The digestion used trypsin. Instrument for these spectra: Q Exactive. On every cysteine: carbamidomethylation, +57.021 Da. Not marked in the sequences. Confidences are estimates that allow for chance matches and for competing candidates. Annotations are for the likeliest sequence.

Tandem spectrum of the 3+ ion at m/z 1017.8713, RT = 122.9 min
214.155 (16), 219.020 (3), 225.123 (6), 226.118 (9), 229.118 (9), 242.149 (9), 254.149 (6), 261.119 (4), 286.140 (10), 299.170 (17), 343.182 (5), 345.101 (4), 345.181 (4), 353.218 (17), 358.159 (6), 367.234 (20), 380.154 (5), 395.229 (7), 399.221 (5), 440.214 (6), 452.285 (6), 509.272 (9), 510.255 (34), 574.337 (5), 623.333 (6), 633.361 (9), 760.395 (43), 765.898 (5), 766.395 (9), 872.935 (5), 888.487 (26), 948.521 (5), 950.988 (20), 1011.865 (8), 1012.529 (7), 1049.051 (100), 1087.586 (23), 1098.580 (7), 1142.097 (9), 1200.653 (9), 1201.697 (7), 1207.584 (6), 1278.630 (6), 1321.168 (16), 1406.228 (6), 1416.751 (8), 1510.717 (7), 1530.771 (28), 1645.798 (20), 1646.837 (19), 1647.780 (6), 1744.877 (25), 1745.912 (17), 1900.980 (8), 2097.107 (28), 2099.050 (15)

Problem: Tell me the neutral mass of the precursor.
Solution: 3050.592 Da, where the mass equals 3 times (m/z − 1.00728).

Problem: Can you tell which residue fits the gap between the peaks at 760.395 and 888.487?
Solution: The match is lysine (K): gap 128.092, residue mass 128.095.

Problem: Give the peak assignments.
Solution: y20++ = 1049.051 | y7 = 760.395 | b5-NH3 = 510.255 | y14 = 1530.771 | y20 = 2097.107 | y8 = 888.487 | y16 = 1744.877 | y10 = 1087.586 | y18++ = 950.988 | y15 = 1645.798 | internal VPVG = 353.218 | b3 = 299.170 | a2 = 214.155 | internal GID = 286.140 | y14++ isotope = 766.395 | b5-H2O = 509.272 | y11 = 1200.653 | b2 = 242.149 | internal ID = 229.118 | y22++ = 1142.097 | y13 = 1416.751 | precursor-H2O+++ = 1011.865 | y18 = 1900.980 | y21++ = 1098.580 | b4-NH3 = 395.229 | b2-NH3 = 225.123 | b6-NH3 = 623.333 | internal PVGVV = 452.285 | internal DLE = 358.159 | internal PVG = 254.149 | y14++ = 765.898 | y16++ = 872.935 | internal LGID = 399.221 | y6-H2O++ = 343.182 | y5 = 574.337

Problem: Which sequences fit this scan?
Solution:
* QLGIDLESVPVGVVDNSELAQKGEQIASR | very strong

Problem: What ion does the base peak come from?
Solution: The m/z 1049.051 peak is y20++, meaning the last 20 residues (PVGVVDNSELAQKGEQIASR), charge 2+.

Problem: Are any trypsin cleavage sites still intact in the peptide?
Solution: 1 altogether: after K22.

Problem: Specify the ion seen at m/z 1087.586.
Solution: m/z 1087.586 is assigned as y10, that is, the last 10 residues (AQKGEQIASR), charge 1+.

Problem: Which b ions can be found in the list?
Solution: b2 and b3.